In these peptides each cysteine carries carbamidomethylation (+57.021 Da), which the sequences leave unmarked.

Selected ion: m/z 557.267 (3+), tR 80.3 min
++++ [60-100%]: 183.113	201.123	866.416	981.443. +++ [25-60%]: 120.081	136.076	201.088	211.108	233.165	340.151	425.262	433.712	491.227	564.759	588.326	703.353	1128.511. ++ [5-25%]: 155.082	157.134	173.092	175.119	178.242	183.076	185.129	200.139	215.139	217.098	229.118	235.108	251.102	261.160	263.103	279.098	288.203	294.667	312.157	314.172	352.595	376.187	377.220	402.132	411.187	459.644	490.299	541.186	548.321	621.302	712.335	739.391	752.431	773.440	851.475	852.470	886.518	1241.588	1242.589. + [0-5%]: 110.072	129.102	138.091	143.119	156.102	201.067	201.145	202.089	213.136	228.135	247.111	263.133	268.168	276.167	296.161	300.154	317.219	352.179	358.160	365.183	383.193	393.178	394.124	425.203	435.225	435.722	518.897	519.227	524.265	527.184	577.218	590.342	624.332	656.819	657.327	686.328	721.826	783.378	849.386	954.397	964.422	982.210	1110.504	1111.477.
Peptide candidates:
- EVEALFDYDYHLR - very strong
Chemical formula: C77H108N18O24
Theoretical neutral mass: 1668.7784 Da
Matched intensity: 75%
Bond coverage: 11 of 12
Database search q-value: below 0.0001
Neutral mass: 1668.779 Da
Order taken from the database: E1-V2
Labelled peaks:
ion	m/z
y7	981.44
a2	201.12
y6	866.42
y8	1128.51
y4	588.33
y5	703.35
b3-H2O	340.15
immonium F	120.08
y8(2+)	564.76
LF-CO internal	233.17
b2-H2O	211.11
EA internal	201.09
y6(2+)	433.71
immonium Y	136.08
y3	425.26
y7(2+)	491.23
b4-H2O	411.19
y1	175.12
FD internal	263.10
y2	288.20
AL-CO internal	157.13
b2	229.12
DY-CO internal	251.10
FD-CO internal	235.11
EA-CO internal	173.09
LFD internal	376.19
LF internal	261.16
y9(2+)	621.30
EAL internal	314.17
AL internal	185.13
EA-H2O internal	183.08
y4(2+)	294.67
y9+i	1242.59
DY internal	279.10
y9	1241.59
y11-H2O(2+)	712.34
EAL-H2O internal	296.16
y10(2+)+i	657.33
y5(2+)	352.18
DYD internal	394.12
y10(2+)	656.82
immonium H	110.07
y7-NH3	964.42
VEA internal	300.15
b3	358.16
y5-NH3	686.33
EA internal+i	202.09
y6-NH3	849.39
y3(2+)	213.14
y8-NH3	1111.48
y6-NH3(2+)	425.20
y8-H2O	1110.50

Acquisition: The origin of the sample is Moorella thermoacetica ATCC 39073. Sample details: strain: ATCC 39073. Proteolysis was carried out with trypsin. Instrument: Orbitrap Fusion Lumos; fragmentation: HCD.